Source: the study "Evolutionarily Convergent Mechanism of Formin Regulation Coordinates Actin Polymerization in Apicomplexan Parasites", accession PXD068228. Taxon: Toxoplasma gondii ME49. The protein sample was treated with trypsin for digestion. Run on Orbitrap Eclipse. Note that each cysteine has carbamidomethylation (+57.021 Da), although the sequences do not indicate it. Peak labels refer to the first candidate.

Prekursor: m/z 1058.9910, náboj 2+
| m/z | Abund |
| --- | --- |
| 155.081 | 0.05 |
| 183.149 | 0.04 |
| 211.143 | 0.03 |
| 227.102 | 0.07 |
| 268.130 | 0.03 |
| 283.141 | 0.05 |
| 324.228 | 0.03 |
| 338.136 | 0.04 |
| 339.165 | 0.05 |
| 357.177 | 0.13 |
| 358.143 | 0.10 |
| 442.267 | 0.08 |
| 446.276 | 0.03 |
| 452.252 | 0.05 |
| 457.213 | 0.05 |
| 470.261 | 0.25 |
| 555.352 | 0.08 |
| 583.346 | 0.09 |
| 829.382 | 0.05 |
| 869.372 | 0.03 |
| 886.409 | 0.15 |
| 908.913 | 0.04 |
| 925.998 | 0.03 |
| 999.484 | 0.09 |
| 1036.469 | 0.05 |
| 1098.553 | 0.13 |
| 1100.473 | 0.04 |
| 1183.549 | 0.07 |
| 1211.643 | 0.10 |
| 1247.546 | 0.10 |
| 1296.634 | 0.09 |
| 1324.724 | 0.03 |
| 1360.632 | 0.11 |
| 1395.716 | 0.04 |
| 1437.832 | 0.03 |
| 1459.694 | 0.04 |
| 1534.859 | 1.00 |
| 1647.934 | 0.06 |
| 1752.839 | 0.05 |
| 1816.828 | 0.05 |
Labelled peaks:
- 446.276: y3
- 1100.473: y8
- 1247.546: y9
- 1360.632: y10
- 1459.694: y11
- 1816.828: y14
- 908.913: y14^2
- 1036.469: y8-CH4SO
- 1183.549: y9-CH4SO
- 1296.634: y10-CH4SO
- 1752.839: y14-CH4SO
- 155.081: b2-H2O
- 283.141: b3-H2O
Likeliest peptide: ATQPEMVLFNM(ox)YDDWLK
Match probability: 0.90
PTMs: oxidation on M11
Monoisotopic mass: 2115.9645 Da
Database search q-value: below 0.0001
Protein's organism: Toxoplasma gondii
Order not fixed by the main ion series: A1-Q3, P4-M6, N10-D14, W15-K17
Probable co-eluting peptide: IPSTAIPLLIVIGPNGEEAGR [z=2] - b2 211.143, b5 470.261, b6 583.346, y8 829.382, y10 999.484, y11 1098.553, y12 1211.643, y13 1324.724, y15 1534.859, y16 1647.934